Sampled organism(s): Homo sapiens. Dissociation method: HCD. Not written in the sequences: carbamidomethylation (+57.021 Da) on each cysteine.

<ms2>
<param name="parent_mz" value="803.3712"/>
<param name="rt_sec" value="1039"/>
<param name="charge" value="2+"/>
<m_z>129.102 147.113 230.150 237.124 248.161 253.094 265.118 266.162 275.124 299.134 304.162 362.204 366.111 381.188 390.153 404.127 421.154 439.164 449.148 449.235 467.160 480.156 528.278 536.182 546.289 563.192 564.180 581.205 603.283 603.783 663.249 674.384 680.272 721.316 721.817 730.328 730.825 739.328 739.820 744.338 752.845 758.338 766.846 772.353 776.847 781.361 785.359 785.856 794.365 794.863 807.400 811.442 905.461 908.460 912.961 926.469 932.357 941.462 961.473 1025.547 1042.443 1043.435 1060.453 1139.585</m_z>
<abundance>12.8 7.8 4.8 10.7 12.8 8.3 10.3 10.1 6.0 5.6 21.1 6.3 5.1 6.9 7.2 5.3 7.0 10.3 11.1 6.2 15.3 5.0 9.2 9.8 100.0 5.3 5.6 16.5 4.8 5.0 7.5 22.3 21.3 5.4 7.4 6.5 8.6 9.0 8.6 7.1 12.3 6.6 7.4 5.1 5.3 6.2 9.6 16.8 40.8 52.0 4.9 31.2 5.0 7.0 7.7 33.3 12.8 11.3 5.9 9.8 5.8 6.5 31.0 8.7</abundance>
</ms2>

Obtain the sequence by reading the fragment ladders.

A neutral mass of 1604.728 Da follows from the precursor at m/z 803.3712 with charge 2+.

y series from the C-terminal end, starting value H2O + H+ (19.018):
y1 147.113: +128.095 = K
y2 248.161: +101.048 = T
y3 362.204: +114.043 = N
y4 449.235: +87.031 = S
y5 546.289: +97.054 = P
y6 674.384: +128.095 = K
y7 811.442: +137.058 = H
y8 926.469: +115.027 = D
y9 1025.547: +99.078 = V
y10 1139.585: +114.038 = N
Beyond the last y ion, up to the whole peptide (MH+): 466.15 = a gap that this step does not resolve

b series read N-terminus first; origin at a proton (1.007):
b? 467.160: +466.153 = a gap that this step does not resolve
b? 581.205: +114.045 = N
b? 680.272: +99.067 = V
b? 932.357: +252.085 = a gap that fits D + H (order open)
b? 1060.453: +128.096 = K

From these steps alone: (466.153 Da)NVDHKPSNTK.

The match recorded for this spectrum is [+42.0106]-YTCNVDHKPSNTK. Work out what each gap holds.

466.153 Da is [+42.0106]-YTC[+57.0215], whose residues add up to 466.152.
Calculated mass 1604.725 Da; observed 1604.728 Da.

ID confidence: secure, 98%
Identified fragments:
546.289: y5
794.863: precursor-NH3++
794.365: precursor-H2O++
926.469: y8
811.442: y7
1060.453: b8
674.384: y6
680.272: b5
581.205: b4
467.160: b3
932.357: b7
248.161: y2
129.102: y1-H2O
449.148: b3-H2O
439.164: a3
266.162: int. HK
1025.547: y9
528.278: y5-H2O
1139.585: y10
253.094: int. DH
147.113: y1
663.249: b5-NH3
721.817: b12-H2O++ 13C
908.460: y8-H2O
381.188: int. DHK
1043.435: b8-NH3
362.204: y3
449.235: y4
1042.443: b8-H2O
564.180: b4-NH3
299.134: int. PSN
721.316: b12-H2O++
563.192: b4-H2O
230.150: y2-H2O